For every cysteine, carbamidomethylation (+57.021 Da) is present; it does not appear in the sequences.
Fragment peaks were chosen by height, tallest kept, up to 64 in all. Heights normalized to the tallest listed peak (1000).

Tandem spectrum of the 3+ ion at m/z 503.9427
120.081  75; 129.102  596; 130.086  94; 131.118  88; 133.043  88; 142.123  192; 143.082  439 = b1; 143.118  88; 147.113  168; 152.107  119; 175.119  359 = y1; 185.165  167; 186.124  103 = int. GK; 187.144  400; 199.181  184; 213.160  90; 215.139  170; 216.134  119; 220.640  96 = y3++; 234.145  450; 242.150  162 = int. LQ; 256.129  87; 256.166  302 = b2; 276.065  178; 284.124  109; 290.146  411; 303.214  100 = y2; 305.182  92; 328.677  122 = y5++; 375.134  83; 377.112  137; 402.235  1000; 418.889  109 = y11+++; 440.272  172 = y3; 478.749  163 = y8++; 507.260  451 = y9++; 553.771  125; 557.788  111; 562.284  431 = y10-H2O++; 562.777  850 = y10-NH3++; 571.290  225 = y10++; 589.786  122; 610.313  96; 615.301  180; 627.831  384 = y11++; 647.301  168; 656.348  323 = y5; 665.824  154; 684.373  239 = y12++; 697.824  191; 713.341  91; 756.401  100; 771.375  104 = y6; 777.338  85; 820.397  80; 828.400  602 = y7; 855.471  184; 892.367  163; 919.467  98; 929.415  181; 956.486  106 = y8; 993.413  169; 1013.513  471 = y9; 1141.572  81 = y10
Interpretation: (+43.01)-VLLQGKGDSEHKR
Match confidence: secure
Mods: carbamylation on the N-terminus | Theoretical neutral mass: 1508.8059 Da | Precursor mass error: +0.2 ppm | Intensity explained: 46% | From protein: Myosin-9 (MYH9, P35579) | Protein positions: 1235-1247 | Neutral mass: 1508.806 Da | Stretches of unproven order: S9-E10
Likely also present: LTDCVVM(+15.99)RDPASK, 3+, precursor 503.25. Ions: y1 147.113, b2 215.139, y2 234.145, y3 305.182, y4 402.235, y7 820.397, y8 919.467

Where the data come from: The specimen is from Homo sapiens. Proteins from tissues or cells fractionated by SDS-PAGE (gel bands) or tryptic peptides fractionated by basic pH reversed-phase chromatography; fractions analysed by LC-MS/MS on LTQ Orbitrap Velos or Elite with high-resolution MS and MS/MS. Sample details: clinical group: histologically normal; time: adult; material: natural killer cells; extract: basic reversed-phase peptide fractionation; method: basic reversed-phase fractionation, LTQ Orbitrap Elite; fraction: 14. enzyme=trypsin. These are HCD spectra.